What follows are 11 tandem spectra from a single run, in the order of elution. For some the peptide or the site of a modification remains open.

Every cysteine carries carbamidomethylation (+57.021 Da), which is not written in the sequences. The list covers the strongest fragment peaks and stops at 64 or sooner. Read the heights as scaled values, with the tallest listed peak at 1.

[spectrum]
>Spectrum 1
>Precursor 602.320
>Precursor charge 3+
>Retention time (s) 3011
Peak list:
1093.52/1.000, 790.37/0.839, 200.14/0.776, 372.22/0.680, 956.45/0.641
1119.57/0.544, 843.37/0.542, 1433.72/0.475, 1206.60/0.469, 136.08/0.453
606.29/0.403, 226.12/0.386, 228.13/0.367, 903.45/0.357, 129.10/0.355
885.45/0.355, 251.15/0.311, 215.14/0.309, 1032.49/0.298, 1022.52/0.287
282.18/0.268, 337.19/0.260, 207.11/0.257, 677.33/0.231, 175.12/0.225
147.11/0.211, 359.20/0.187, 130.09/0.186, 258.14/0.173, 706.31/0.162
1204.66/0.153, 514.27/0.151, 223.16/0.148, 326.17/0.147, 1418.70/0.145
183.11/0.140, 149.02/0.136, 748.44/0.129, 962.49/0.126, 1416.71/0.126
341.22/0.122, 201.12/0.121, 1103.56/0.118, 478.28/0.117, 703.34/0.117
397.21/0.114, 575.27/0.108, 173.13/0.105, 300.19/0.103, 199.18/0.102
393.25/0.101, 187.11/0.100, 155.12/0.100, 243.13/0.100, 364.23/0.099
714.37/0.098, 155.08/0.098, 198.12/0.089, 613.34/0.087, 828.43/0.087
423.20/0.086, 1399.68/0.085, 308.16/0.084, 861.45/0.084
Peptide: NLLHLHRPSYSDPQK
Estimated probability: 0.90
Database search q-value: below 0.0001
Labelled peaks:
a2+	200.14
y3+	372.22
b12+	1433.72
imm(Y)	136.08
b2+	228.13
y1-H2O+	129.10
y1+	147.11
y1-NH3+	130.09
y2-NH3+	258.14
b12-NH3+	1416.71
b3+	341.22
b4+	478.28
internal LLH	364.23
Probably mixed in: AYGPGLEPHGNTVGNPAR/3 at m/z 602.97, with y1+ 175.12, y5+ 514.27, y6+ 613.34, y8+ 828.43, y9+ 885.45, y10+ 1022.52, y11+ 1119.57

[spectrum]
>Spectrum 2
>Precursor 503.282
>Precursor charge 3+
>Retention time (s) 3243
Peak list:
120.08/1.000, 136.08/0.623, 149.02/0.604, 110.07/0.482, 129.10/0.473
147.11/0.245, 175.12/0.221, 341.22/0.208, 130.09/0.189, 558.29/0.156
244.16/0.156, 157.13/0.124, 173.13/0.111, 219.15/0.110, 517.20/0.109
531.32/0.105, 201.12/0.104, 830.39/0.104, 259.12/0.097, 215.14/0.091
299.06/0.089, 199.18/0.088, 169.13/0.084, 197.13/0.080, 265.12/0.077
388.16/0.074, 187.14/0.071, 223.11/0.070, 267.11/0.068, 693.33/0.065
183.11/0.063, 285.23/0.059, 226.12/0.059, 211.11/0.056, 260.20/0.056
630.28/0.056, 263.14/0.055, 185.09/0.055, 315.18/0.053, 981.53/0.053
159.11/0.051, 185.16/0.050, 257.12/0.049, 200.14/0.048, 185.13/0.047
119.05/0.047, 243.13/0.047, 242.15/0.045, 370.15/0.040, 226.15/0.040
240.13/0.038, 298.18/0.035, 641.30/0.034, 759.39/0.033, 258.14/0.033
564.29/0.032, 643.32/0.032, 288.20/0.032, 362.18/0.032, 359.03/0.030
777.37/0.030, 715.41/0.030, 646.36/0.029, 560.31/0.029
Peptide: YETTLLQKPVSTK
Estimated probability: 0.60
Labelled peaks:
imm(Y)	136.08
y1-H2O+	129.10
y1+	147.11
y1-NH3+	130.09
y5+	531.32
a2+	265.12

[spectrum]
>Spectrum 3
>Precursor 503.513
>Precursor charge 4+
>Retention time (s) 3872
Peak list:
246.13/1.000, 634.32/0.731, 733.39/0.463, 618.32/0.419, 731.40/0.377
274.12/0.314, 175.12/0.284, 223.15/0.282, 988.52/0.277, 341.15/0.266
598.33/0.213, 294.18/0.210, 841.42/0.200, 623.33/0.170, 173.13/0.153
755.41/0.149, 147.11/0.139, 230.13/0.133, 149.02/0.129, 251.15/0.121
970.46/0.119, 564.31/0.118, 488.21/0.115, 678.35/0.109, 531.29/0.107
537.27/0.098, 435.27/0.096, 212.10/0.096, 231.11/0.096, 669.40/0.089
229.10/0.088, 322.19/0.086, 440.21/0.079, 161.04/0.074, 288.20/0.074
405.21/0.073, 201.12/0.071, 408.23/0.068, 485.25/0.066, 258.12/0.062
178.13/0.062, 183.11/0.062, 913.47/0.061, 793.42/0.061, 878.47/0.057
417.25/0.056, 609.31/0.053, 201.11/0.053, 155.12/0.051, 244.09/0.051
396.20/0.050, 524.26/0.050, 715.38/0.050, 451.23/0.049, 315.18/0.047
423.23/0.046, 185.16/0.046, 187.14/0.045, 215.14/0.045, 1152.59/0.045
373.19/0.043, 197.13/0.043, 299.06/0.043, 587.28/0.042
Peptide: RKPTDVTDKEYNELFR
Estimated probability: 0.90
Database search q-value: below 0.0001
Labelled peaks:
y1+	175.12
b5+	598.33
y6+	841.42
y7+	970.46
y4+	564.31
y5+	678.35
y3+	435.27
y2+	322.19
b8+	913.47
b10-H2O+	1152.59

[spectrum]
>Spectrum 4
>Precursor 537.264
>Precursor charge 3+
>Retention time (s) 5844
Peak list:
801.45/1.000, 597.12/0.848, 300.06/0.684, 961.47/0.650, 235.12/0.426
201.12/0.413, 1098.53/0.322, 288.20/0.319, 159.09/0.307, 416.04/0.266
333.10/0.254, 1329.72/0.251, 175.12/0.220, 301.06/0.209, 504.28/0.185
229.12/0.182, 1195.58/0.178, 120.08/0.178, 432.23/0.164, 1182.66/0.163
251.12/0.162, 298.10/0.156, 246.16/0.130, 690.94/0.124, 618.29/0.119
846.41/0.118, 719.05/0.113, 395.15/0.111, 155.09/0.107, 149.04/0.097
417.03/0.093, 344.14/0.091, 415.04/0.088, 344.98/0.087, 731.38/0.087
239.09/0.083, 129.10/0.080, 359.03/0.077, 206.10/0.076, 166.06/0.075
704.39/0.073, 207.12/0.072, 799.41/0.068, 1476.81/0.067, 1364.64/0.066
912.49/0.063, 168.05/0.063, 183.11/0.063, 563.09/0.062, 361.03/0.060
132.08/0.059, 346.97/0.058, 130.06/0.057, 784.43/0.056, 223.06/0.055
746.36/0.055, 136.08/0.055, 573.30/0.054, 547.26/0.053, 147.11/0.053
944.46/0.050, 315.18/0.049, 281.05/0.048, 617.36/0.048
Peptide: VEWPHCPSISEIR
Estimated probability: 0.99
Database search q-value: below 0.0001
Labelled peaks:
y7+	801.45
y8+	961.47
a2+	201.12
y9+	1098.53
y2+	288.20
imm(W)	159.09
y1+	175.12
y4+	504.28
b2+	229.12
y10+	1195.58
internal PHC	395.15
y6+	704.39
y11-NH3+	1364.64
y8-NH3+	944.46
y5+	617.36

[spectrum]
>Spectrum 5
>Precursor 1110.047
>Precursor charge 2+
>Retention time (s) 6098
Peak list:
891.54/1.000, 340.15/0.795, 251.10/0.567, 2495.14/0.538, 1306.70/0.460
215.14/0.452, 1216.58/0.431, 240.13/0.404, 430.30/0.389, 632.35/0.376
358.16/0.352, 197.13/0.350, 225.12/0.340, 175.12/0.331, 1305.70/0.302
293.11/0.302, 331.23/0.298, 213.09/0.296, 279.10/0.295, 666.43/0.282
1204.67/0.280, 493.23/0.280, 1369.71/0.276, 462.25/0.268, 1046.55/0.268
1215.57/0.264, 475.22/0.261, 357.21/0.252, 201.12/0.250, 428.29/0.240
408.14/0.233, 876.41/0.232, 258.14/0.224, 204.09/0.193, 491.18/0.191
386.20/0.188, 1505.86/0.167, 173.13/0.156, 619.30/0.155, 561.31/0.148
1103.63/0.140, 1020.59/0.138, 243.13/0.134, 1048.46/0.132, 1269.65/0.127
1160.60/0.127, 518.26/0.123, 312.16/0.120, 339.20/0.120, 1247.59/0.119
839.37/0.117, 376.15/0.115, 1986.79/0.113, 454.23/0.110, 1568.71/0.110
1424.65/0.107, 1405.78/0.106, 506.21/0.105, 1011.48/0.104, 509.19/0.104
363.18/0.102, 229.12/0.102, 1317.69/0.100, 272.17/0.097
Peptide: EIDYETVTTM[+15.9949]EPQHVVAIK
Estimated probability: 0.90
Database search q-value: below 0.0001
Labelled peaks:
y8+	891.54
b3-H2O+	340.15
a2+	215.14
y4+	430.30
internal PQHVVA	632.35
b3+	358.16
b2-H2O+	225.12
y3+	331.23
y6+	666.43
y11-CH4SO+	1204.67
internal YETV	493.23
y12+	1369.71
internal PQHV	462.25
internal DYE	408.14
internal PQHVV	561.31
y9+	1020.59
b2+	243.13
internal PQH	363.18

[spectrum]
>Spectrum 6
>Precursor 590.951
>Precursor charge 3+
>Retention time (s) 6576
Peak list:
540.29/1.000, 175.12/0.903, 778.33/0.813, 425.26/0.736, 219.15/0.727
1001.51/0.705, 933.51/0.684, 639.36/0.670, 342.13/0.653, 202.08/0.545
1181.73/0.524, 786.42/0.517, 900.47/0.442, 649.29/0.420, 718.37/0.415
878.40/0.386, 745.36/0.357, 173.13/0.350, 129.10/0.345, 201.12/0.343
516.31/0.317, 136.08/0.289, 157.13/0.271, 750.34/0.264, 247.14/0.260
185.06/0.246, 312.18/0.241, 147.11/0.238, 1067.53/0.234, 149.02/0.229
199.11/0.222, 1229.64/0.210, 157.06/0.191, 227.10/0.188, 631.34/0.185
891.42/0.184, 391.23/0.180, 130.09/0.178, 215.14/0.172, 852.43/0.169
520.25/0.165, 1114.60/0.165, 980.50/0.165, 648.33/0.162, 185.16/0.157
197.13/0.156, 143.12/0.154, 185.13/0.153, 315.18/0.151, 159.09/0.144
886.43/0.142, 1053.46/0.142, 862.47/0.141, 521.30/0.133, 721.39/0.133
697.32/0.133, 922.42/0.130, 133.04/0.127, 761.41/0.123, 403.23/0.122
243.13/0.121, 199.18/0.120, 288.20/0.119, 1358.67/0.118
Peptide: SNNPEDLTNFVDLHR
Estimated probability: 0.99
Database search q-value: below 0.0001
Labelled peaks:
y4+	540.29
y1+	175.12
y3+	425.26
y8+	1001.51
y5+	639.36
internal PED	342.13
b2+	202.08
y6+	786.42
y7+	900.47
b2-NH3+	185.06
y2+	312.18
y10+	1229.64
y9+	1114.60
y11+	1358.67

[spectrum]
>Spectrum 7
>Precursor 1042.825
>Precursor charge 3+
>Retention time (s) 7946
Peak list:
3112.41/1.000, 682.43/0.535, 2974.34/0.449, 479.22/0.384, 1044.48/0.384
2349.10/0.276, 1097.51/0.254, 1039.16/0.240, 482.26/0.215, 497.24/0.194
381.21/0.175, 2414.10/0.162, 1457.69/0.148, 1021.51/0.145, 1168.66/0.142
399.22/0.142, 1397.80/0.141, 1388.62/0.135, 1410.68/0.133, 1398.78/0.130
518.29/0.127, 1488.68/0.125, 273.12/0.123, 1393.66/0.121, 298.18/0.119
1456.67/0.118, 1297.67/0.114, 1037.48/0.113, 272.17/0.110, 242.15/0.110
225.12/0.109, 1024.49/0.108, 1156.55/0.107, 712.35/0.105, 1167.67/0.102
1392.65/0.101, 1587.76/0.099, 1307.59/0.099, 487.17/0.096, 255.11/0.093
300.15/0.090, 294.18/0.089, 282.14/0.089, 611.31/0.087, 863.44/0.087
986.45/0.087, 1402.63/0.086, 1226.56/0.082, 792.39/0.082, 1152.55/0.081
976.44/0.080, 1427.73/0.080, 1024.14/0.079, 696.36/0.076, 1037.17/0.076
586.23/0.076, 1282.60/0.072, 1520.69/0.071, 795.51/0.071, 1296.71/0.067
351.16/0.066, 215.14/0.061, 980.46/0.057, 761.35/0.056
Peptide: QIGNTVTPTVTFTMDGDKM[+15.9949]TM[+15.9949]LTESTFK
Estimated probability: 0.55
Labelled peaks:
y21-CH4SO+	2349.10
y4+	482.26
b5-NH3+	497.24
b2+	242.15
b2-NH3+	225.12
y10-CH4SO+	1156.55
y6+	712.35
y2+	294.18
b3-NH3+	282.14
y5+	611.31
b7-H2O+	696.36
y13+	1520.69

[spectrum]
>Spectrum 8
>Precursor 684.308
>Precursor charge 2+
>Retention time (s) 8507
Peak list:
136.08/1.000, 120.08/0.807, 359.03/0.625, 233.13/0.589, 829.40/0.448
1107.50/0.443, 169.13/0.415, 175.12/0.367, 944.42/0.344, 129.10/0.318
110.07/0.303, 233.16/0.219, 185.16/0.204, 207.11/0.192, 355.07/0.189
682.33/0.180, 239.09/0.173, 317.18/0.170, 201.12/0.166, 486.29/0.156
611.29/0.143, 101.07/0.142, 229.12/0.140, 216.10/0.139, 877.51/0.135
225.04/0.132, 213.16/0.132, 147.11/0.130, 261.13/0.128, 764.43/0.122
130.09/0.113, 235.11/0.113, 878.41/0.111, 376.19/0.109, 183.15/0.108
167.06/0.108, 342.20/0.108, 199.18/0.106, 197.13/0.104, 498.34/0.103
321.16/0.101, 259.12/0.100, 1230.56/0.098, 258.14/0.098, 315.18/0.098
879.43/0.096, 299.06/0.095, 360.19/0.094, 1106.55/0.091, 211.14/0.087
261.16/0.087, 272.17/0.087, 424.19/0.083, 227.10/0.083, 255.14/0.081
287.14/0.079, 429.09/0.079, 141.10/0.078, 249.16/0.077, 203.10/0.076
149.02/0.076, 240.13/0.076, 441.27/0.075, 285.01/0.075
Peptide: M[+15.9949]LYDFASWYR
Estimated probability: 0.99
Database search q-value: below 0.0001
Labelled peaks:
imm(Y)	136.08
imm(F)	120.08
a2+	233.13
y6+	829.40
y8+	1107.50
y1+	175.12
y7+	944.42
y5+	682.33
y4+	611.29
b2+	261.13
b2-CH4SO+	197.13
y2-NH3+	321.16
b3-CH4SO+	360.19
b3+	424.19

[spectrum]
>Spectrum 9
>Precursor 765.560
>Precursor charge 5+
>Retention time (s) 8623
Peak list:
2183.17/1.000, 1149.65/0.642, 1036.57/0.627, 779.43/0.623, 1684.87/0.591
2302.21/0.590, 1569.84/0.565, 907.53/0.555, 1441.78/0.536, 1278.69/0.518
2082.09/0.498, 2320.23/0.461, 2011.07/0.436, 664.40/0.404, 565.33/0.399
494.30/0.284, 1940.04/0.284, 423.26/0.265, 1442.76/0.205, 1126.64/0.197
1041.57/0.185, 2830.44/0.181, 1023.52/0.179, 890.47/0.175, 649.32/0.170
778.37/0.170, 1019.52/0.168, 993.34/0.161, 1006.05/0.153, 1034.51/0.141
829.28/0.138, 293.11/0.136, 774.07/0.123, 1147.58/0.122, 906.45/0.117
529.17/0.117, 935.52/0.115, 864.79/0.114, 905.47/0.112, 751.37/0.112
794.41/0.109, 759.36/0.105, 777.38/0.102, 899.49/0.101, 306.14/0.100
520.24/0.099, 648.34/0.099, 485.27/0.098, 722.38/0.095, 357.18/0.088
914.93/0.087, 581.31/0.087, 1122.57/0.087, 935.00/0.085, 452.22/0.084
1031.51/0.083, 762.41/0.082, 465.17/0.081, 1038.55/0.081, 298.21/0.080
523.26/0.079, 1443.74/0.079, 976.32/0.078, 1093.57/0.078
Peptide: NADM[+15.9949]HEDM[+15.9949]QETAVHTAAAALDKYEIEKDVAAYIK
Estimated probability: 0.99
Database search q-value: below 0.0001
Labelled peaks:
y20+	2183.17
y10+	1149.65
y9+	1036.57
y7+	779.43
y14+	1684.87
y21-H2O+	2302.21
y13+	1569.84
y8+	907.53
y12+	1441.78
y11+	1278.69
y19+	2082.09
y21+	2320.23
y18+	2011.07
y6+	664.40
y5+	565.33
y4+	494.30
y17+	1940.04
y3+	423.26
y19++	1041.57
y26-H2O+	2830.44
y15-H2O++	890.47
y18++	1006.05
b7+	829.28
b5++	293.11
y21+++	774.07
internal DM[+15.9949]HE	529.17
y15++	899.49
internal AAY	306.14
internal DVAA	357.18
y16++	935.00
y7-NH3+	762.41
b8+	976.32

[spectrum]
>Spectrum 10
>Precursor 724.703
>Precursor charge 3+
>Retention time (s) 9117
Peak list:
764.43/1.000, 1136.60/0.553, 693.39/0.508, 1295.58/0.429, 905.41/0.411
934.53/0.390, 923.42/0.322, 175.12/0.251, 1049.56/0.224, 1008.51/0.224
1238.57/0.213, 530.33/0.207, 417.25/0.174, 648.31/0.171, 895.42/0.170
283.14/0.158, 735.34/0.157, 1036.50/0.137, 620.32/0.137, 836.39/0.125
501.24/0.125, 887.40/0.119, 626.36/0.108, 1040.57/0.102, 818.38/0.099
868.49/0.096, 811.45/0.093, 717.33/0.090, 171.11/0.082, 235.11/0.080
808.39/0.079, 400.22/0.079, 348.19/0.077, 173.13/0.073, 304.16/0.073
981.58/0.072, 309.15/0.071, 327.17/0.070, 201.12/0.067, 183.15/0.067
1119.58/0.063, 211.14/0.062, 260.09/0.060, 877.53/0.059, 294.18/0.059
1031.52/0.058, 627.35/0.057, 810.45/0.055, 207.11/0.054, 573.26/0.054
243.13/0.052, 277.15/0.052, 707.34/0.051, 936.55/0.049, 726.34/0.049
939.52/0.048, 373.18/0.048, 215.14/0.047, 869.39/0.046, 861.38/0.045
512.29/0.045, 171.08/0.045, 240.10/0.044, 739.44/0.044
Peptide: SREQFSTSISDGIAYIIER
Estimated probability: 0.99
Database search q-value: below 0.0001
Labelled peaks:
y6+	764.43
y10+	1136.60
y5+	693.39
b12+	1295.58
b8-H2O+	905.41
y8+	934.53
b8+	923.42
y1+	175.12
y9+	1049.56
a9+	1008.51
b11+	1238.57
y4+	530.33
y3+	417.25
b5+	648.31
a8+	895.42
b6+	735.34
b9+	1036.50
a5+	620.32
b7+	836.39
b4+	501.24
b7-H2O+	818.38
b6-H2O+	717.33
internal GI	171.11
internal FS	235.11
a7+	808.39
y3-NH3+	400.22
internal IAY	348.19
internal SI-CO	173.13
y2+	304.16
internal SI	201.12
y10-NH3+	1119.58
internal SDG	260.09
internal FS-CO	207.11
internal IE	243.13
internal YI	277.15
a6+	707.34
b3+	373.18
internal IE-CO	215.14

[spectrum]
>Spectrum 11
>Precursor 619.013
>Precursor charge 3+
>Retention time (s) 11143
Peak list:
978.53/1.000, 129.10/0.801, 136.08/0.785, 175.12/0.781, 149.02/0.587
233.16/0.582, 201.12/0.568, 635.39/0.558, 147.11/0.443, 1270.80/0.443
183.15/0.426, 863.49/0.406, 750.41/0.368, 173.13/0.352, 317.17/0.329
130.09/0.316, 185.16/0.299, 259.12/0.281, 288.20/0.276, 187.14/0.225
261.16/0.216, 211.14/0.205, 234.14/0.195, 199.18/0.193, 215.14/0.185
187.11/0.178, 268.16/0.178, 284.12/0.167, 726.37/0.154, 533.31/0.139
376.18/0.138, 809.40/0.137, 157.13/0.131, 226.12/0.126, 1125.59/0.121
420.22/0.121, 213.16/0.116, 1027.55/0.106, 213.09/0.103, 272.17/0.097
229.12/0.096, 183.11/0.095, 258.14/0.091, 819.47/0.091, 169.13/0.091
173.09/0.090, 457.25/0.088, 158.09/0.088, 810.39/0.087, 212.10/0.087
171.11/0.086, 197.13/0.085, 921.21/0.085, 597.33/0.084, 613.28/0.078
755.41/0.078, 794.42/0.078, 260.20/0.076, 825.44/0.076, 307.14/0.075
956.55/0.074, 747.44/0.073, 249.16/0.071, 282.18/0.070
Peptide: LPDASLETPIATILWSK
Estimated probability: 0.99
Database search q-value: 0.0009
Labelled peaks:
y1-H2O+	129.10
y1+	147.11
a2+	183.15
y1-NH3+	130.09
b2+	211.14
y2+	234.14
b7+	726.37
y4+	533.31
b8-H2O+	809.40
y3+	420.22
b6+	597.33
y6+	747.44

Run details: Sample origin: Schistosoma mansoni. Sample conditions: material: male posterior third (back end); time: adult, 45 days after mouse infection; sex: male. Enzymatic digestion was performed using trypsin.